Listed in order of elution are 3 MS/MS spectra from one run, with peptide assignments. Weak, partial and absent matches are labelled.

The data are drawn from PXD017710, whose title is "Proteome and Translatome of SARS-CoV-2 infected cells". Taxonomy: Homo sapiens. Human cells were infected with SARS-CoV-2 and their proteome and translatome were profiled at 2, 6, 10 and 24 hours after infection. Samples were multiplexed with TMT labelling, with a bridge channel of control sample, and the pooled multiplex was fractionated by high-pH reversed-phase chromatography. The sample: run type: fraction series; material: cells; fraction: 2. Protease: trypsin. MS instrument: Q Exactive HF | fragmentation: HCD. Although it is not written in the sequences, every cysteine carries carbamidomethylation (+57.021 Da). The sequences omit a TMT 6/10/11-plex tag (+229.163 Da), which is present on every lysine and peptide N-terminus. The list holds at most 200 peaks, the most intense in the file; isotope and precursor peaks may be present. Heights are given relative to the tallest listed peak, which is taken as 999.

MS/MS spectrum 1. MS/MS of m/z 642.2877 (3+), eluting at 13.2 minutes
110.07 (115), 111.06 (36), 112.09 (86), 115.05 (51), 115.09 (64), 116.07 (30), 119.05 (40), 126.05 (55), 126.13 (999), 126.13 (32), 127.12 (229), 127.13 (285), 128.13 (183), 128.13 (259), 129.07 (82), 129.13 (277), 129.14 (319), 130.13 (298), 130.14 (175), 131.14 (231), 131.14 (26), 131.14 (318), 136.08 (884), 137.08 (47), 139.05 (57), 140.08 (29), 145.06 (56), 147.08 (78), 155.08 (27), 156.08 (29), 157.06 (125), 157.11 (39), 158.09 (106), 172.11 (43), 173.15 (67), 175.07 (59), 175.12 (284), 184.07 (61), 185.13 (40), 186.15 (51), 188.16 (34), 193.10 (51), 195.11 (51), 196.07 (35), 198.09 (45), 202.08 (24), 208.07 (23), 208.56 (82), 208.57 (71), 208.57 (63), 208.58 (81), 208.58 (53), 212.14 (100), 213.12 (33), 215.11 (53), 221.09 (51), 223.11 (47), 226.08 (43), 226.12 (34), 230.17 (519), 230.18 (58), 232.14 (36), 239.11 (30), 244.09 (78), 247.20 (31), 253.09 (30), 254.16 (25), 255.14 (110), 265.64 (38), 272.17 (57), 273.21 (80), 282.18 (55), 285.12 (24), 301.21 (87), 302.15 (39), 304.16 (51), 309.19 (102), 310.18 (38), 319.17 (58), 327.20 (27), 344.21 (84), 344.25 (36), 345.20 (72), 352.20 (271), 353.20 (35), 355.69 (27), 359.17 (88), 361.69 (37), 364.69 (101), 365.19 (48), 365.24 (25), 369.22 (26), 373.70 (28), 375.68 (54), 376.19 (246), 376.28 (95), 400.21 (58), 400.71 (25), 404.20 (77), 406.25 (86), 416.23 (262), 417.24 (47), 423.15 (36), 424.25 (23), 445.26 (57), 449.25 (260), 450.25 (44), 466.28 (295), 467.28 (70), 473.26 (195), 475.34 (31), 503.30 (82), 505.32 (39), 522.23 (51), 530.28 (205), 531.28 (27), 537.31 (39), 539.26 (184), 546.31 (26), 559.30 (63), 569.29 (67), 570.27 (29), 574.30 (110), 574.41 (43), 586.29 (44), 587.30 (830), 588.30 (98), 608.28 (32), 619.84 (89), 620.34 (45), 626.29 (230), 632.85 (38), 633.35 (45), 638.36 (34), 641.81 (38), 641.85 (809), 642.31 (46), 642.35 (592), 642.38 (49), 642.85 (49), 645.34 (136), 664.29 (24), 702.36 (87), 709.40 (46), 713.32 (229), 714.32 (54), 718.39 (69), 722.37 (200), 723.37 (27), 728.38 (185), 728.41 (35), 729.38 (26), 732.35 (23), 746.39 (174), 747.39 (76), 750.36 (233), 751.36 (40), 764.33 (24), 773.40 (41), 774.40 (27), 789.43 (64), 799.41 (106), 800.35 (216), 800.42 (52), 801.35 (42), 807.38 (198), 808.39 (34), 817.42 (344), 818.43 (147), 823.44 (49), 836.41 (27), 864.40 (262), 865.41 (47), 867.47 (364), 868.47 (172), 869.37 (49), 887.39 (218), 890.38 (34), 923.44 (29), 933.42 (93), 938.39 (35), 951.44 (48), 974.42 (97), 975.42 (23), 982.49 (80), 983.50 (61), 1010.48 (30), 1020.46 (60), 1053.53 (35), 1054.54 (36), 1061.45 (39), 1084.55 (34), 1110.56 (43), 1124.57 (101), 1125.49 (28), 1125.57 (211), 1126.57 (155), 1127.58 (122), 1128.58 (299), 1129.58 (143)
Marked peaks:
imm R-NH3: 112.09
internal-GG: 115.05
reporter ion: 126.13
reporter ion: 126.13
reporter ion: 127.12
reporter ion: 127.13
reporter ion: 128.13
reporter ion: 128.13
reporter ion: 129.13
reporter ion: 129.14
reporter ion: 130.13
reporter ion: 130.14
reporter ion: 131.14
reporter ion: 131.14
reporter ion: 131.14
imm Y: 136.08
imm Y M+1: 137.08
internal-GS: 145.06
internal-SS-CO: 147.08
internal-SS-H2O: 157.06
y1-H2O: 157.11
y1-NH3: 158.09
internal-SS: 175.07
y1: 175.12
internal-GGS-H2O: 184.07
internal-GY-CO: 193.10
internal-GGS: 202.08
y2-NH3: 215.11
internal-GY: 221.09
tag ion: 230.17
y2: 232.14
y3-NH3: 302.15
y3: 319.17
b1: 345.20
y4-NH3: 359.17
y4: 376.19
a2: 445.26
b2: 473.26
y5-NH3: 522.23
b3: 530.28
b3 M+1: 531.28
y5: 539.26
a4: 559.30
b4-H2O: 569.29
b4-NH3: 570.27
b4: 587.30
b4 M+1: 588.30
y6-H2O: 608.28
y6: 626.29
y7: 713.32
y7 M+1: 714.32
a5: 722.37
a5 M+1: 723.37
b5-H2O: 732.35
b5: 750.36
b5 M+1: 751.36
y8: 800.35
y8 M+1: 801.35
b6: 807.38
b6 M+1: 808.39
a7: 836.41
b7: 864.40
b7 M+1: 865.41
y9-H2O: 869.37
y9: 887.39
a8: 923.44
b8-H2O: 933.42
b8: 951.44
y10: 974.42
y10 M+1: 975.42
b9-H2O: 1020.46
y11: 1061.45
b10: 1125.49
Peptide: N[+0.9840]QGGYGGSSSSSSYGSGR - 0.75 / NQ[+0.9840]GGYGGSSSSSSYGSGR - 0.25
The doubt is over which residue is modified.

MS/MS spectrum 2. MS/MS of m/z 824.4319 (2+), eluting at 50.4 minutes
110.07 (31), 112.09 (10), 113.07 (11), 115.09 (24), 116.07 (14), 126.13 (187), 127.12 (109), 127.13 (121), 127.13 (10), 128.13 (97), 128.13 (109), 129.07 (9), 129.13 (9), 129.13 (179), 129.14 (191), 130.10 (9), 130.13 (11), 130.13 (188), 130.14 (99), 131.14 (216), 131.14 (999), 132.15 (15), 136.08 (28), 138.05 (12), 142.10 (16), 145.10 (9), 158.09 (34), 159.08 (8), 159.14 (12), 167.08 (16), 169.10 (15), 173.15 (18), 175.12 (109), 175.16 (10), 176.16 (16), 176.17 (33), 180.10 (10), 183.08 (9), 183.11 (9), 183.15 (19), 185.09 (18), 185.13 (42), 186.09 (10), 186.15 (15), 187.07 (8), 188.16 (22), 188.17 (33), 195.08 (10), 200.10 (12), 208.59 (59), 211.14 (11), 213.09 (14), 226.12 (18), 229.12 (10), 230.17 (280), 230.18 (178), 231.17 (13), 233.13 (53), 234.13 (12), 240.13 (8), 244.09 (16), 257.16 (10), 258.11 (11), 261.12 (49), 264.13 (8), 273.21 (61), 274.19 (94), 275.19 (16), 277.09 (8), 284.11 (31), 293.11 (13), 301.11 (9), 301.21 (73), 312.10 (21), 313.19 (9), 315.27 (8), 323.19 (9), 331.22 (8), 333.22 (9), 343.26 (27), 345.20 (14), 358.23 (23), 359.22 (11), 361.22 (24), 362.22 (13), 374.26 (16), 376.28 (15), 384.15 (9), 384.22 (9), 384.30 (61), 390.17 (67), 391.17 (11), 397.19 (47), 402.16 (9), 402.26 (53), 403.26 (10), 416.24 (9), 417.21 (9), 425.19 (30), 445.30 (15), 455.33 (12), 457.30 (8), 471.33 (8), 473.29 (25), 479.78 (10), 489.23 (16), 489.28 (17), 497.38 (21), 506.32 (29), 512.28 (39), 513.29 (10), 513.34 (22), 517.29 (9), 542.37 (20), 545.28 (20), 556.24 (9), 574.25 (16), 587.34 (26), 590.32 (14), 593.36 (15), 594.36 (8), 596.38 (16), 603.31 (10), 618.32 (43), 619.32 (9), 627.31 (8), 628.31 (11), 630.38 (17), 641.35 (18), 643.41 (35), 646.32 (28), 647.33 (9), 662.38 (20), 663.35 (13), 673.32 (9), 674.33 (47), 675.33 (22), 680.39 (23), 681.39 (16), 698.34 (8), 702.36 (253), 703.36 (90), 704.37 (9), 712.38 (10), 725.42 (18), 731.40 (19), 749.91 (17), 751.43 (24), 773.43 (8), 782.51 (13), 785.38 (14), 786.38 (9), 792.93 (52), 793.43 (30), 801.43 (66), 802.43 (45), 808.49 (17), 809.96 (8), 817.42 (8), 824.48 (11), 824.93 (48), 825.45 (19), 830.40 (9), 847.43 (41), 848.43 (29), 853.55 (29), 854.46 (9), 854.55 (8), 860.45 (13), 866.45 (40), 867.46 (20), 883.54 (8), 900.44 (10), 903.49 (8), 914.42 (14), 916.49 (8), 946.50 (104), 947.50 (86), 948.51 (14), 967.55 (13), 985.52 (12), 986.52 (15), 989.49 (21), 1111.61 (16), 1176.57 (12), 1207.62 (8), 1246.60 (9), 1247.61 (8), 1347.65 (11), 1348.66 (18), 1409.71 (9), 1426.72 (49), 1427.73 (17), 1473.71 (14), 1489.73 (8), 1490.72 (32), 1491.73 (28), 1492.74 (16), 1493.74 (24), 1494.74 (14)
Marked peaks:
imm R-NH3: 112.09
reporter ion: 126.13
reporter ion: 127.12
reporter ion: 127.13
reporter ion: 127.13
reporter ion: 128.13
reporter ion: 128.13
reporter ion: 129.13
reporter ion: 129.13
reporter ion: 129.14
reporter ion: 130.13
reporter ion: 130.13
reporter ion: 130.14
reporter ion: 131.14
reporter ion: 131.14
reporter ion M+1: 132.15
imm Y: 136.08
y1-NH3: 158.09
y1: 175.12
tag ion: 230.17
tag ion M+1: 231.17
y2-NH3: 257.16
a1: 273.21
y2: 274.19
y2 M+1: 275.19
internal-AND: 301.11
b1: 301.21
a2: 374.26
internal-PYE: 390.17
internal-PYE M+1: 391.17
internal-TAND: 402.16
b2: 402.26
b2 M+1: 403.26
a3: 445.30
b3: 473.29
internal-PYEV: 489.23
internal-PSPYE: 574.25
b4: 587.34
y5-NH3: 646.32
y5-NH3 M+1: 647.33
y5: 663.35
internal-PSPYEV: 673.32
y12^2: 674.33
b5: 702.36
b5 M+1: 703.36
b5 M+2: 704.37
a6: 773.43
b6: 801.43
b6 M+1: 802.43
y7-NH3: 830.40
y7: 847.43
y7 M+1: 848.43
y8: 946.50
y8 M+1: 947.50
y8 M+2: 948.51
b8: 985.52
b8 M+1: 986.52
y11: 1246.60
y11 M+1: 1247.61
y12: 1347.65
y12 M+1: 1348.66
Peptide: ATANDVPSPYEVR - 0.99
Mods: only the fixed ones
Elemental formula: C69[13C]4H115N18[15N]O24
Bond coverage: 9 of 12
Order taken from the database: P7-S8, P9-E11

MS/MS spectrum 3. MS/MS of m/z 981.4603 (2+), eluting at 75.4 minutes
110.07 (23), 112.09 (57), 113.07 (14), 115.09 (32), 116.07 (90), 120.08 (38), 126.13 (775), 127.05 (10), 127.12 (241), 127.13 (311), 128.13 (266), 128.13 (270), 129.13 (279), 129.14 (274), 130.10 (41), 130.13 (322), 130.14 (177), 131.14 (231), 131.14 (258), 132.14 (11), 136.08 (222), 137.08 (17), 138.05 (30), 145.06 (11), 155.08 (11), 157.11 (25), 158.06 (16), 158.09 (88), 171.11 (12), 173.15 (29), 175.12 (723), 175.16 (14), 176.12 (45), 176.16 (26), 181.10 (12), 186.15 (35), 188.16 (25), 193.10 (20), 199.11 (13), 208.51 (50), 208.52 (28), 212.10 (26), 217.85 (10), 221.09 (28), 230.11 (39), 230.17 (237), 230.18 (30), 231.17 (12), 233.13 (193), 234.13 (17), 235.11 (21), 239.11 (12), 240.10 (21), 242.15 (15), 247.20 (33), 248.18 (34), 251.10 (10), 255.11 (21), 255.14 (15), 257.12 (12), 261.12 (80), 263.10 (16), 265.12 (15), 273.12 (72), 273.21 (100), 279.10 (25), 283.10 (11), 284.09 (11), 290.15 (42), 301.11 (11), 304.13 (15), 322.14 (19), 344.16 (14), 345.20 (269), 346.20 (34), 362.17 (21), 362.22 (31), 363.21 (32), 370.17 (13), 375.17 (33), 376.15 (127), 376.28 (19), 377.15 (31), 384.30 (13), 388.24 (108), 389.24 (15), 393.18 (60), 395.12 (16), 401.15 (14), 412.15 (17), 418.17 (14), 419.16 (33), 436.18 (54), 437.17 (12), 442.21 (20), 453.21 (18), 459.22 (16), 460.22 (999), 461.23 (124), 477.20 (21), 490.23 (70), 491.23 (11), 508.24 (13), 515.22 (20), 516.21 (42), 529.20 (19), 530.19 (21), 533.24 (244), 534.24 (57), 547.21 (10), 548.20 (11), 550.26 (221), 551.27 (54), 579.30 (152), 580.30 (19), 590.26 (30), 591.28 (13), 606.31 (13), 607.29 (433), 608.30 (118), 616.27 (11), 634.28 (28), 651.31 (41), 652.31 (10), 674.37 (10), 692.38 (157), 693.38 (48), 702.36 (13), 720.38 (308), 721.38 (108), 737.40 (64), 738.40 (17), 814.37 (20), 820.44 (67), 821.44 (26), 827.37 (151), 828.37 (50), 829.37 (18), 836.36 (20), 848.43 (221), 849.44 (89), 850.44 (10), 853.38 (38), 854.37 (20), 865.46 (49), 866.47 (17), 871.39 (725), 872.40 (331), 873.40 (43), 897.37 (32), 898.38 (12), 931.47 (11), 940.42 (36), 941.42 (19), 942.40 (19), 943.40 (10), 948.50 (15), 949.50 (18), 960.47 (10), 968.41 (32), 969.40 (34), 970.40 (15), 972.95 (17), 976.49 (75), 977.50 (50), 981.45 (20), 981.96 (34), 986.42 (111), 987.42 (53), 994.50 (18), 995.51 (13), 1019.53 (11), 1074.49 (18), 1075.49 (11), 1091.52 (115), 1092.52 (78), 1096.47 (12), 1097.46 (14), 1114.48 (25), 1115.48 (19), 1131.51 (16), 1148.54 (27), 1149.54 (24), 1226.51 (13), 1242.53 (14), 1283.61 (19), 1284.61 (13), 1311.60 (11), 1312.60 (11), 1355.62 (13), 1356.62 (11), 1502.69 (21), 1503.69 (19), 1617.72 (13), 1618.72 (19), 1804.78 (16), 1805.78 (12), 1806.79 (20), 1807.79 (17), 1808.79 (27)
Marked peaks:
imm R-NH3: 112.09
imm F: 120.08
reporter ion: 126.13
reporter ion: 127.12
reporter ion: 127.13
reporter ion: 128.13
reporter ion: 128.13
reporter ion: 129.13
reporter ion: 129.14
reporter ion: 130.13
reporter ion: 130.14
reporter ion: 131.14
reporter ion: 131.14
reporter ion M+1: 132.14
imm Y: 136.08
imm Y M+1: 137.08
y1-H2O: 157.11
y1-NH3: 158.09
internal-TP-CO: 171.11
y1: 175.12
y1 M+1: 176.12
internal-TP-H2O: 181.10
internal-GY-CO: 193.10
internal-TP: 199.11
internal-GY: 221.09
tag ion: 230.17
tag ion M+1: 231.17
internal-PY-CO: 233.13
internal-PY-CO M+1: 234.13
internal-DF-CO: 235.11
internal-LQ: 242.15
internal-YD-CO: 251.10
internal-QQ: 257.12
internal-PY: 261.12
internal-DF: 263.10
internal-YT: 265.12
y2-NH3: 273.12
internal-YD: 279.10
y2: 290.15
internal-QN[+0.9840]G: 301.11
internal-GYT-H2O: 304.13
internal-GYT: 322.14
internal-YTP-H2O: 344.16
b1: 345.20
b1 M+1: 346.20
internal-YTP: 362.17
internal-PYD: 376.15
internal-PYD M+1: 377.15
y3-NH3: 436.18
internal-N[+0.9840]GYT: 437.17
b2-H2O: 442.21
y3: 453.21
b2: 460.22
b2 M+1: 461.23
internal-TPYD: 477.20
y4-NH3: 533.24
y4-NH3 M+1: 534.24
y4: 550.26
y4 M+1: 551.27
a3: 579.30
a3 M+1: 580.30
b3: 607.29
b3 M+1: 608.30
y5-NH3: 634.28
y5: 651.31
y5 M+1: 652.31
a4: 692.38
a4 M+1: 693.38
b4-H2O: 702.36
b4: 720.38
b4 M+1: 721.38
y6: 814.37
a5: 820.44
a5 M+1: 821.44
b5: 848.43
b5 M+1: 849.44
b5 M+2: 850.44
y7-H2O: 853.38
y7-NH3: 854.37
y7: 871.39
y7 M+1: 872.40
y7 M+2: 873.40
a6: 948.50
y8-H2O: 968.41
y8-NH3: 969.40
y8-NH3 M+1: 970.40
prec-NH3^2: 972.95
b6: 976.49
b6 M+1: 977.50
prec^2: 981.45
prec^2 M+1: 981.96
y8: 986.42
y8 M+1: 987.42
b7-NH3: 1074.49
b7-NH3 M+1: 1075.49
b7: 1091.52
b7 M+1: 1092.52
y9-H2O: 1096.47
y9-NH3: 1097.46
y9: 1114.48
y9 M+1: 1115.48
b8-NH3: 1131.51
b8: 1148.54
b8 M+1: 1149.54
y10: 1242.53
a9: 1283.61
a9 M+1: 1284.61
b9: 1311.60
b9 M+1: 1312.60
y11: 1355.62
y11 M+1: 1356.62
y12: 1502.69
y12 M+1: 1503.69
y13: 1617.72
y13 M+1: 1618.72
Peptide: DDFLQQN[+0.9840]GYTPYDR - 0.99
Mods: deamidation on N7
Elemental formula: C84[13C]4H125N20[15N]O30
Bond coverage: 13 of 13
Order taken from the database: none